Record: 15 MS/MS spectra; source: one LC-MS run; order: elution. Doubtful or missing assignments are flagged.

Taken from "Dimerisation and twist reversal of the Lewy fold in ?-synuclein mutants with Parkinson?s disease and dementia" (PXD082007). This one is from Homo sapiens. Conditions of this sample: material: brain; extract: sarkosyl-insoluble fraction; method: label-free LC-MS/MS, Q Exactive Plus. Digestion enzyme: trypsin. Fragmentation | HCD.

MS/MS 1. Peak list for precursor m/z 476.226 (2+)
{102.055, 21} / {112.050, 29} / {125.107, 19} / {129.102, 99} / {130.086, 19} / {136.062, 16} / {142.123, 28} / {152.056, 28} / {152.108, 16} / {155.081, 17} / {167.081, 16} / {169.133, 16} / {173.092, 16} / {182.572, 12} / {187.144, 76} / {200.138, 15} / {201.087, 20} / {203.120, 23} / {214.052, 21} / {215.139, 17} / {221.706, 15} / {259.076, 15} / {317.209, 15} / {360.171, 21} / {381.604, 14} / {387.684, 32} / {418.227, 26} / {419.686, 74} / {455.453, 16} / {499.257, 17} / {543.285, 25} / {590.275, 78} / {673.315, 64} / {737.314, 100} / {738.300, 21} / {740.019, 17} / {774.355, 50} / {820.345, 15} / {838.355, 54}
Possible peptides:
1. TLEEQM[+15.9949]GK [about even]
Fragment matches: 737.314 (y6); 129.102 (y1-H2O); 187.144 (a2); 673.315 (y6-CH4SO); 102.055 (immonium E); 130.086 (y1-NH3); 215.139 (b2)

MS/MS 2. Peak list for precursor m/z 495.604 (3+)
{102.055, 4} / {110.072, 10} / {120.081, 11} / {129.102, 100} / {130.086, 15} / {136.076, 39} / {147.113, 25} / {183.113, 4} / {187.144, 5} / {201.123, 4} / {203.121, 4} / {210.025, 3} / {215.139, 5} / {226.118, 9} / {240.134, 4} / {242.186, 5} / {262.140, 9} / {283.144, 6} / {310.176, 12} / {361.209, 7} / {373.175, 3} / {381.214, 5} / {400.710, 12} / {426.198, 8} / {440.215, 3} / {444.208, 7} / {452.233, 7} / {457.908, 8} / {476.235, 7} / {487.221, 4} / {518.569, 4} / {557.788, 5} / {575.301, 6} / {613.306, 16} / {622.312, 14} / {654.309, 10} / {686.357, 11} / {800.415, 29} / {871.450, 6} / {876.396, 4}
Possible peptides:
1. LKEDKAPQVDVDK [almost certain]
Fragment matches: 129.102 (y1-H2O); 800.415 (y7); 147.113 (y1); 613.306 (y11-H2O^2); 130.086 (y1-NH3); 622.312 (y11^2); 400.710 (y7^2); 686.357 (y12^2); 654.309 (PQVDVD internal); 262.140 (y2); 457.908 (y12^3); 444.208 (EDKA internal); 476.235 (y4); 361.209 (y3); 575.301 (y5); 871.450 (y8); 242.186 (b2); 557.788 (y10^2); 102.055 (immonium E); 440.215 (PQVD internal)

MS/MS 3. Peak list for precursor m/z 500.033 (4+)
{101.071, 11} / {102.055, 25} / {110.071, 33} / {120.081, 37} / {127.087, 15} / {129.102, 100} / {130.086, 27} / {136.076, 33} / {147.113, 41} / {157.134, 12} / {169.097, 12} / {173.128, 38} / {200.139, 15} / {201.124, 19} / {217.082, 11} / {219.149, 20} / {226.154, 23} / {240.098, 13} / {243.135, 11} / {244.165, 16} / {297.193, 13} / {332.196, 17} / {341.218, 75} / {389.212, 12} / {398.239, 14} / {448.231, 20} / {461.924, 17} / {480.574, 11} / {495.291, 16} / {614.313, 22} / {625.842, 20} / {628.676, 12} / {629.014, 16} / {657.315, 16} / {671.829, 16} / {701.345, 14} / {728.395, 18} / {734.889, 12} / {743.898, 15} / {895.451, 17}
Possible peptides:
1. IPAKTPPAPKTPPSSGEPPK [highly likely]
Fragment matches: 129.102 (y1-H2O); 341.218 (y3); 147.113 (y1); 130.086 (y1-NH3); 102.055 (immonium E); 226.154 (y2-H2O); 614.313 (y6); 448.231 (y9^2); 895.451 (y9); 244.165 (y2); 629.014 (y19^3 13C); 495.291 (PAKTP internal); 743.898 (y15^2); 398.239 (PAKT internal); 701.345 (y7); 297.193 (PAK internal); 734.889 (y15-H2O^2); 628.676 (y19^3)

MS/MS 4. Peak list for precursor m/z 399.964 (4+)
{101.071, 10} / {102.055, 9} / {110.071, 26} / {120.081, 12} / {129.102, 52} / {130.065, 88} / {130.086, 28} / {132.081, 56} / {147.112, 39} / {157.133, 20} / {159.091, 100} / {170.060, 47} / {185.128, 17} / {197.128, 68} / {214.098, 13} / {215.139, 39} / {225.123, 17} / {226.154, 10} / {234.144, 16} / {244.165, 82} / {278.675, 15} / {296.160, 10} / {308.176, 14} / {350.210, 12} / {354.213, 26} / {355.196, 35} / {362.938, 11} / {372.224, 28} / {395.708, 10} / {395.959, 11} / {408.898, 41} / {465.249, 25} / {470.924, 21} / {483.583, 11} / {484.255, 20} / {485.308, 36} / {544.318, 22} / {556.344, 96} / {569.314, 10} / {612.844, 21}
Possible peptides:
1. WWHQRIKEQASK [highly likely]
Fragment matches: 159.091 (immonium W); 129.102 (y1-H2O); 408.898 (y10^3); 147.112 (y1); 130.086 (y1-NH3); 110.071 (immonium H); 544.318 (y9^2); 612.844 (y10^2); 470.924 (y11^3); 234.144 (y2); 395.959 (p-NH3^4 13C); 395.708 (p-NH3^4); 101.071 (immonium Q); 102.055 (immonium E)

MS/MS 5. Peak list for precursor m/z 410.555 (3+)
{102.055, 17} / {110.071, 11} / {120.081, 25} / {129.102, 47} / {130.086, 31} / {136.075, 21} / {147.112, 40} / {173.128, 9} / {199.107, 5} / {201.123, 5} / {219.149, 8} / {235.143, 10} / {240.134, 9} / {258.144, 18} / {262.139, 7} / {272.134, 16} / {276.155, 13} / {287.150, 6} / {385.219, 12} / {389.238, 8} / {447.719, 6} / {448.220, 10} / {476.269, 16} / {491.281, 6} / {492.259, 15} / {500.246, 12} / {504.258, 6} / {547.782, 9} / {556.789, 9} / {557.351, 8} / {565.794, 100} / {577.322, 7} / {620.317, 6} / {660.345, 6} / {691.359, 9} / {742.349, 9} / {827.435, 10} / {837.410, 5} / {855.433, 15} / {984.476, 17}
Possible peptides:
1. VFRYSTSLEK [almost certain]
Fragment matches: 565.794 (y9^2); 129.102 (y1-H2O); 147.112 (y1); 130.086 (y1-NH3); 120.081 (immonium F); 136.075 (immonium Y); 258.144 (y2-H2O); 102.055 (immonium E); 476.269 (y4); 492.259 (y8^2); 276.155 (y2); 173.128 (SL-CO internal); 556.789 (y9-H2O^2); 219.149 (a2); 389.238 (y3); 577.322 (y5); 201.123 (SL internal)

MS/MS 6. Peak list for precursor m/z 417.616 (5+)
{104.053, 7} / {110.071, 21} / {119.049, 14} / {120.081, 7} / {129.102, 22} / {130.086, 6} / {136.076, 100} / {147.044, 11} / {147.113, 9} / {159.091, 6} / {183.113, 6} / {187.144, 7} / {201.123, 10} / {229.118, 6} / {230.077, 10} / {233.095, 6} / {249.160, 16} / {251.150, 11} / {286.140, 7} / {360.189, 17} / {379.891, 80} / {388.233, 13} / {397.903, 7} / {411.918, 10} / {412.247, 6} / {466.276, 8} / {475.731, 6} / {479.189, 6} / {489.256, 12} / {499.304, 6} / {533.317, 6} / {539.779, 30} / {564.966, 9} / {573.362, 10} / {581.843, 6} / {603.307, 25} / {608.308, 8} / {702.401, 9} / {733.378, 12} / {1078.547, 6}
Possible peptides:
1. YLDNIHLHPEEEKYRK [highly likely]
Fragment matches: 136.076 (immonium Y); 539.779 (y8^2); 603.307 (y14^3); 129.102 (y1-H2O); 110.071 (immonium H); 360.189 (y8^3); 249.160 (a2); 489.256 (y11^3); 733.378 (y11^2); 251.150 (IH internal); 230.077 (DN internal); 201.123 (LD-CO internal); 147.113 (y1); 564.966 (y13^3); 608.308 (y9^2); 466.276 (y3); 130.086 (y1-NH3); 229.118 (LD internal); 1078.547 (y8)

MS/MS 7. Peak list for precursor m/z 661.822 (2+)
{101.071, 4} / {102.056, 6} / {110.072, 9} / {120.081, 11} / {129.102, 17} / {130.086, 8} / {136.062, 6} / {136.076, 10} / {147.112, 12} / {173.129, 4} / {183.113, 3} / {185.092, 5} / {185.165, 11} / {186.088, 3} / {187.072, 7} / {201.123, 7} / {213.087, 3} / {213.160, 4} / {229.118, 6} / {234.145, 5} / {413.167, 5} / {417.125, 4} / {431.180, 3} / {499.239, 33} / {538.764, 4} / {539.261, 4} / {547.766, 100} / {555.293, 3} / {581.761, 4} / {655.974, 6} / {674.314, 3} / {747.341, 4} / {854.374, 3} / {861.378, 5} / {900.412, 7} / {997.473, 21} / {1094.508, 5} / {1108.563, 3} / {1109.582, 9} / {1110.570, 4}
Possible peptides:
1. LDPPGGQFYNSK [highly likely]
Fragment matches: 547.766 (y10^2); 499.239 (y9^2); 997.473 (y9); 129.102 (y1-H2O); 147.112 (y1); 120.081 (immonium F); 136.076 (immonium Y); 130.086 (y1-NH3); 201.123 (a2); 900.412 (y8); 229.118 (b2); 234.145 (y2); 1094.508 (y10); 185.092 (DP-CO internal); 101.071 (immonium Q); 539.261 (y10-H2O^2 13C); 538.764 (y10-H2O^2); 213.087 (DP internal); 186.088 (GQ internal)

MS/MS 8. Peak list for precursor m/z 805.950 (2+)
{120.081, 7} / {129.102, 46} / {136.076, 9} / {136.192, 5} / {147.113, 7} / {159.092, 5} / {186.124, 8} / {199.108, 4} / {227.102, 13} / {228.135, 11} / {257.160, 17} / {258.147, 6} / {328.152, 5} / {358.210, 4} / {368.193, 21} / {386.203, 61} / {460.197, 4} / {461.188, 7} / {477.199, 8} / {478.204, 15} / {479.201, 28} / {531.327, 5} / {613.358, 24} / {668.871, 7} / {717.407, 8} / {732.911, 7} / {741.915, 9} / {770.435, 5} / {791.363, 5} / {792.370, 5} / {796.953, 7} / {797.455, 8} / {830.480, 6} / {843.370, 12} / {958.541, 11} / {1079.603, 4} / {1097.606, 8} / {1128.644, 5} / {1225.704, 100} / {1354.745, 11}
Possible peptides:
1. AGKEPGLQIWRVEK [almost certain]
Fragment matches: 1225.704 (y10); 386.203 (b4); 129.102 (y1-H2O); 613.358 (y10^2); 368.193 (b4-H2O); 257.160 (b3); 227.102 (EP internal); 958.541 (y7); 1354.745 (y11); 741.915 (y12^2); 717.407 (y5); 186.124 (GK internal); 797.455 (p-NH3^2); 147.113 (y1); 668.871 (y11-H2O^2); 732.911 (b13^2); 796.953 (p-H2O^2); 830.480 (y6); 258.147 (y2-H2O); 159.092 (immonium W); 531.327 (y4); 1128.644 (y9); 770.435 (y13^2); 358.210 (a4); 199.108 (EP-CO internal)

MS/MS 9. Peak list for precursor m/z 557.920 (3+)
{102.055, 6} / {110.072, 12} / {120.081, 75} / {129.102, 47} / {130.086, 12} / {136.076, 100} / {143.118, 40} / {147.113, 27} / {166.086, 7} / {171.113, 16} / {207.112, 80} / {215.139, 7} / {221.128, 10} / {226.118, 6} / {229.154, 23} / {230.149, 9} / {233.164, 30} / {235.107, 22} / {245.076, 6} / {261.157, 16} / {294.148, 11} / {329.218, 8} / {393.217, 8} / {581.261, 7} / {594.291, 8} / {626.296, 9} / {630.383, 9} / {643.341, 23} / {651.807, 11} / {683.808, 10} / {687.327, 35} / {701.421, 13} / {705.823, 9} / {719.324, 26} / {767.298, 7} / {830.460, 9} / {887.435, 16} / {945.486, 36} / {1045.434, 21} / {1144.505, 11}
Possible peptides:
1. AYADFYRNYDVM[+15.9949]K [almost certain]
Fragment matches: 136.076 (immonium Y); 207.112 (a2); 120.081 (immonium F); 129.102 (y1-H2O); 687.327 (y11-CH4SO^2); 147.113 (y1); 719.324 (y11^2); 235.107 (b2); 130.086 (y1-NH3); 294.148 (y2); 651.807 (y10-CH4SO^2); 683.808 (y10^2); 626.296 (y9^2); 230.149 (y2-CH4SO); 329.218 (y3-CH4SO); 393.217 (y3); 594.291 (y9-CH4SO^2)

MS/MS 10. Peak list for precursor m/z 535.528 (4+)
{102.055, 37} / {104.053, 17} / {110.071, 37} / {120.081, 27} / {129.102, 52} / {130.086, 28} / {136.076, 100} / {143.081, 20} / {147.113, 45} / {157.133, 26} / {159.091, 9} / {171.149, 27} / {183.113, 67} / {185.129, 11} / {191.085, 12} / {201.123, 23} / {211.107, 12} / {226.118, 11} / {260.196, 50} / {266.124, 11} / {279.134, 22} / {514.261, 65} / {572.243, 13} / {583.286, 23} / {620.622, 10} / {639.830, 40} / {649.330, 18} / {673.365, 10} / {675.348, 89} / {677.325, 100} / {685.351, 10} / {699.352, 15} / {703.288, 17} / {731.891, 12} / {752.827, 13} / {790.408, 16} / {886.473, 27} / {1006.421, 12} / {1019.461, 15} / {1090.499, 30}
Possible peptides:
1. REVEYIALSRDTTETDLK [highly likely]
Fragment matches: 136.076 (immonium Y); 677.325 (b5); 675.348 (y12^2); 183.113 (LS-H2O internal); 514.261 (b4); 129.102 (y1-H2O); 260.196 (y2); 147.113 (y1); 639.830 (y11^2); 102.055 (immonium E); 130.086 (y1-NH3); 157.133 (IA-CO internal); 583.286 (y10^2); 201.123 (LS internal); 649.330 (a5); 790.408 (b6); 731.891 (y13^2); 185.129 (IA internal)

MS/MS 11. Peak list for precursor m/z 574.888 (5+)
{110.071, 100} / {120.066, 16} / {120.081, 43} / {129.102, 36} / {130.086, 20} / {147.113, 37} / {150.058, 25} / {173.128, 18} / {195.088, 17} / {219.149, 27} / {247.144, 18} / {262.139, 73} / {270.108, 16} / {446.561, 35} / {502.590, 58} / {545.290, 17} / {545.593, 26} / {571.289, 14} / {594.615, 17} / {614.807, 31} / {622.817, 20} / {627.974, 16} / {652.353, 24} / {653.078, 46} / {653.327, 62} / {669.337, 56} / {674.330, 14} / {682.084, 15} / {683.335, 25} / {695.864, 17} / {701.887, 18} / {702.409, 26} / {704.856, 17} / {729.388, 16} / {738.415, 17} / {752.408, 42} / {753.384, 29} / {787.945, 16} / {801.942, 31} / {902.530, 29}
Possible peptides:
1. HGSFLVRESQSHPGDFVLSVRTGDDK [highly likely]
Fragment matches: 110.071 (immonium H); 262.139 (y2); 502.590 (y14^3); 120.081 (immonium F); 147.113 (y1); 129.102 (y1-H2O); 614.807 (b11^2); 753.384 (y14^2); 219.149 (FV-CO internal); 545.593 (b15^3); 683.335 (b12^2); 130.086 (y1-NH3); 247.144 (FV internal); 704.856 (y13^2); 594.615 (b16^3); 195.088 (b2); 270.108 (PGD internal); 571.289 (b10^2); 674.330 (b12-H2O^2)

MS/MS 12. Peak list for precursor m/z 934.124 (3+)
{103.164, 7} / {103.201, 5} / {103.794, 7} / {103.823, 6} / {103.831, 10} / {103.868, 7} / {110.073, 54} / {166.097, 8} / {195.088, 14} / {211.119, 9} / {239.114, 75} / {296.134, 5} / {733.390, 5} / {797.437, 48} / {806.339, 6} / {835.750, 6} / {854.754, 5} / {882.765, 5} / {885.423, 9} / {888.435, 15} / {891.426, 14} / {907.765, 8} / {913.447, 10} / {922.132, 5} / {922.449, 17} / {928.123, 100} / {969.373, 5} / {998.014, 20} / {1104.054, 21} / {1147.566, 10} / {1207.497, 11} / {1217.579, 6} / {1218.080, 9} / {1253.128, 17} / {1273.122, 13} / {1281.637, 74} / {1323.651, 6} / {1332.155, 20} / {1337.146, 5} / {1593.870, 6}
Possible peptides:
1. HTGPNSPDTANDGFVRLRGLPFGC[+57.0215]SK [highly likely]
Fragment matches: 928.123 (p-H2O^3); 239.114 (b2); 1281.637 (y24^2); 110.073 (immonium H); 797.437 (y14^2); 1104.054 (y20^2); 1332.155 (y25^2); 998.014 (y18^2); 1253.128 (y23^2); 888.435 (y25^3); 1273.122 (y24-NH3^2); 1207.497 (b12); 1147.566 (y21^2); 211.119 (a2); 1323.651 (y25-NH3^2); 1593.870 (y14); 806.339 (b8); 835.750 (y23^3); 296.134 (b3); 854.754 (y24^3)

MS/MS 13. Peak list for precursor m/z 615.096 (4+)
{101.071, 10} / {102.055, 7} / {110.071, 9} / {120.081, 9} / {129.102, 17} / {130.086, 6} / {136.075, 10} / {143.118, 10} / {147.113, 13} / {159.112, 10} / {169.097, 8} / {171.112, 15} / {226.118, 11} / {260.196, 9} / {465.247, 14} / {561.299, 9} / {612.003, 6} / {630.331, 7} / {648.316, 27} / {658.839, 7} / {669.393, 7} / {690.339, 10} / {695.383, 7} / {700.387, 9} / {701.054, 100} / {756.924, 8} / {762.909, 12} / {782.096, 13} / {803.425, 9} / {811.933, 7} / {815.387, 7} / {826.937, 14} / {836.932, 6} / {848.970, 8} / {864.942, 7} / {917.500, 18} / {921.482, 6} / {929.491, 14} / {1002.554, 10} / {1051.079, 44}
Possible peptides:
1. IGSVPGIHQLRDVGGEGVQQGLLK [highly likely]
Fragment matches: 701.054 (y20^3); 1051.079 (y20^2); 917.500 (y17^2); 129.102 (y1-H2O); 171.112 (b2); 147.113 (y1); 782.096 (y23^3); 143.118 (a2); 101.071 (immonium Q); 110.071 (immonium H); 260.196 (y2); 848.970 (y16^2); 102.055 (immonium E); 669.393 (y6-NH3); 612.003 (y17^3); 130.086 (y1-NH3)

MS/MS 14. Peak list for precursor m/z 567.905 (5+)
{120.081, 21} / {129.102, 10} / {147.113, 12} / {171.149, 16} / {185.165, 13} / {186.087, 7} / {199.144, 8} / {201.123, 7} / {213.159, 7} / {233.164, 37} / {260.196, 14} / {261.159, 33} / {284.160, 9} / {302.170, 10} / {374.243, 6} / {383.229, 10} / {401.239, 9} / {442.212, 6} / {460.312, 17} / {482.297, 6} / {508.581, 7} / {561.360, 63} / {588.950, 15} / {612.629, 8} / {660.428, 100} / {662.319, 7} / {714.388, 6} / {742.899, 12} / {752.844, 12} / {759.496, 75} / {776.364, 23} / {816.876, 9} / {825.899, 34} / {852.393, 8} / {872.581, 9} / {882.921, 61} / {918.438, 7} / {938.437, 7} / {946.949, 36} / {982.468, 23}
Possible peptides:
1. LFLNEDDKPHNPMVNAGAIVVTSLIK [almost certain]
Fragment matches: 660.428 (y6); 759.496 (y7); 561.360 (y5); 882.921 (b15^2); 233.164 (a2); 946.949 (b17^2); 825.899 (b14^2); 261.159 (b2); 982.468 (b18^2); 776.364 (b13^2); 120.081 (immonium F); 460.312 (y4); 171.149 (VV-CO internal); 588.950 (b15^3); 260.196 (y2); 185.165 (IV-CO internal); 147.113 (y1); 302.170 (TSL internal); 129.102 (y1-H2O); 401.239 (VTSL internal); 284.160 (TSL-H2O internal); 872.581 (y8); 612.629 (b16^3); 199.144 (VV internal); 213.159 (IV internal); 186.087 (NA internal); 938.437 (b17-NH3^2); 662.319 (b11^2); 918.438 (b16^2); 201.123 (VT internal); 442.212 (NPMV internal); 374.243 (b3)

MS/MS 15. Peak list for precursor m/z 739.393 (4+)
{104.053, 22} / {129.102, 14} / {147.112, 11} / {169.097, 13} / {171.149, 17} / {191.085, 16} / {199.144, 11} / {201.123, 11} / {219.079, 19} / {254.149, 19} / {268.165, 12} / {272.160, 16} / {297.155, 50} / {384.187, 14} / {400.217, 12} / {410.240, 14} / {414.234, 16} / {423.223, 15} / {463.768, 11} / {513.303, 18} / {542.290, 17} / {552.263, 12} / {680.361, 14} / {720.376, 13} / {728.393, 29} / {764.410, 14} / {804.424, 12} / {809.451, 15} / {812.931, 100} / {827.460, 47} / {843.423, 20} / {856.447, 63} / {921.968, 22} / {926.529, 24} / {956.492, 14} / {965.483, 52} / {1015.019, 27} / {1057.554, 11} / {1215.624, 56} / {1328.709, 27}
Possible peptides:
1. ISALQSAGVVVSMSPAQLGTTIYKEFEK [almost certain]
Fragment matches: 812.931 (y14^2); 856.447 (y15^2); 1215.624 (y10); 965.483 (y17^2); 297.155 (PAQ internal); 827.460 (b9); 728.393 (b8); 1015.019 (y18^2); 1328.709 (y11); 926.529 (b10); 921.968 (y16^2); 104.053 (immonium M); 843.423 (y6); 254.149 (b3-H2O); 219.079 (SM internal); 513.303 (b5); 542.290 (y14^3); 171.149 (VV-CO internal); 272.160 (b3); 191.085 (SM-CO internal); 423.223 (y3); 809.451 (b9-H2O); 764.410 (y13^2); 129.102 (y1-H2O); 410.240 (PAQL internal); 384.187 (SPAQ internal); 680.361 (y5); 169.097 (PA internal); 720.376 (y12-NH3^2); 400.217 (SALQ internal); 804.424 (y14-NH3^2); 552.263 (y4); 147.112 (y1); 199.144 (VV internal); 201.123 (b2); 1057.554 (y8)